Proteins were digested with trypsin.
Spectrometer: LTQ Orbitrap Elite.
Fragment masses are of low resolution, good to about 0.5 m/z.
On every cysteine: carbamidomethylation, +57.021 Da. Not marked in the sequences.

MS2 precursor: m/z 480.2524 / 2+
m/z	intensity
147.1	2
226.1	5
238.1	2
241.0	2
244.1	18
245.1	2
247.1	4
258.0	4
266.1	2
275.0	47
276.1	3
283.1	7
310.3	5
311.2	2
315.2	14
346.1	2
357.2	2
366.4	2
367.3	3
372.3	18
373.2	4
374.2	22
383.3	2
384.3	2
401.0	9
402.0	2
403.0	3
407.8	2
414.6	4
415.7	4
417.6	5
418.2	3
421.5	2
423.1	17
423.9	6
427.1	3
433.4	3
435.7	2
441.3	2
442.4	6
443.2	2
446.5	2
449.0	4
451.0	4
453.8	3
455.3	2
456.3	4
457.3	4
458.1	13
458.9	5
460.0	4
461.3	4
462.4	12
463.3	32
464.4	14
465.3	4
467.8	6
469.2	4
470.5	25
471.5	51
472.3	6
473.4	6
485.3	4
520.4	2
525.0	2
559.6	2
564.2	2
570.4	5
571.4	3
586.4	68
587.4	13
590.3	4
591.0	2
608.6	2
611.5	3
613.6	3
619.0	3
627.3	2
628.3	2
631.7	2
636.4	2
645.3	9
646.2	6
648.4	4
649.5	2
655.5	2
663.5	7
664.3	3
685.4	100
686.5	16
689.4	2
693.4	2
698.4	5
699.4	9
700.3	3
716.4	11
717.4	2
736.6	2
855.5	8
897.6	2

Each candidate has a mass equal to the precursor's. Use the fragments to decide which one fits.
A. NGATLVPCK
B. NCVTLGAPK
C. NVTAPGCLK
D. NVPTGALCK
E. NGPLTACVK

Best fit: B
b and y ions matched in the spectrum: 4 for A, 12 for B, 5 for C, 6 for D and 3 for E.

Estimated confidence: 99%
Assigned peaks:
- 147.1: y1+
- 244.1: y2+
- 315.2: y3+
- 372.3: y4+
- 485.3: y5+
- 586.4: y6+
- 685.4: y7+
- 423.1: y8++
- 275.0: b2+
- 374.2: b3+
- 645.3: b6+
- 716.4: b7+
- 357.2: b3-NH3+
- 457.3: b4-H2O+
- 458.1: b4-NH3+
- 570.4: b5-H2O+
- 627.3: b6-H2O+
- 628.3: b6-NH3+
- 698.4: b7-H2O+
- 699.4: b7-NH3+
- 247.1: a2+
- 471.5: precursor-H2O++
- 373.2: y4+ 13C
- 458.9: b4-NH3+ 13C
- 587.4: y6+ 13C
- 686.5: y7+ 13C
- 700.3: b7-NH3+ 13C
- 717.4: b7+ 13C